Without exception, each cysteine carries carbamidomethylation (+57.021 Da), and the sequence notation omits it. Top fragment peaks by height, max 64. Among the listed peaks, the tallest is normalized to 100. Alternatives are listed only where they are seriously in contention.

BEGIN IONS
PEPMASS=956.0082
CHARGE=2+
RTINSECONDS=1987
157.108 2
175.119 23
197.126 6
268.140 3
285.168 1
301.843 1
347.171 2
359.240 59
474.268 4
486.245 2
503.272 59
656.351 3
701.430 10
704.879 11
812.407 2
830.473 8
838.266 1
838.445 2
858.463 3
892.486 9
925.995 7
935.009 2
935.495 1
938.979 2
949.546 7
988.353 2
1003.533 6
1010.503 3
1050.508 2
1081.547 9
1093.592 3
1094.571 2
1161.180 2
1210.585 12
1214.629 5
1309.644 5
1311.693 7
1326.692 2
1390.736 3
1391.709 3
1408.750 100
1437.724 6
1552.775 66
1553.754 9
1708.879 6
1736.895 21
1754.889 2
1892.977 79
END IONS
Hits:
1. FAQRPPPSAEEVKDALR - near certain
Chemical formula: C84H135N25O26
Theoretical neutral mass: 1910.0010 Da
Explained intensity: 72%
Source protein: Aspartate-semialdehyde dehydrogenase (SMACR_01246, A0A8S8ZET6)
Species: Sordaria macrospora
Assignments:
- y1-H2O, 157.108
- y1, 175.119
- internal QR, 285.168
- b3, 347.171
- y3, 359.240
- y4, 474.268
- b4-NH3, 486.245
- b4, 503.272
- y12++, 656.351
- y6, 701.430
- y13++, 704.879
- b15++, 812.407
- y7, 830.473
- y15-NH3++, 838.445
- b10, 1081.547
- b11, 1210.585
- y11, 1214.629
- b12, 1309.644
- y12, 1311.693
- y13-H2O, 1390.736
- y13-NH3, 1391.709
- y13, 1408.750
- b14, 1552.775
- b16, 1736.895

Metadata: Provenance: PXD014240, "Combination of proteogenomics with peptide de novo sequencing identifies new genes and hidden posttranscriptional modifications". Taxonomy: Sordaria macrospora. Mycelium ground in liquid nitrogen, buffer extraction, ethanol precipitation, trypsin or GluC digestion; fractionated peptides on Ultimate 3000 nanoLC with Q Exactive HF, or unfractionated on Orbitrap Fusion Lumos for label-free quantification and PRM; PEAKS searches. Recorded for this sample: strain: R19027 (wild type); genotype: wild type; genome: PRJNA391581; material: mycelium; time: 7 days; medium: BMM liquid medium; method: trypsin digestion, pH 8. Proteolysis was carried out with trypsin.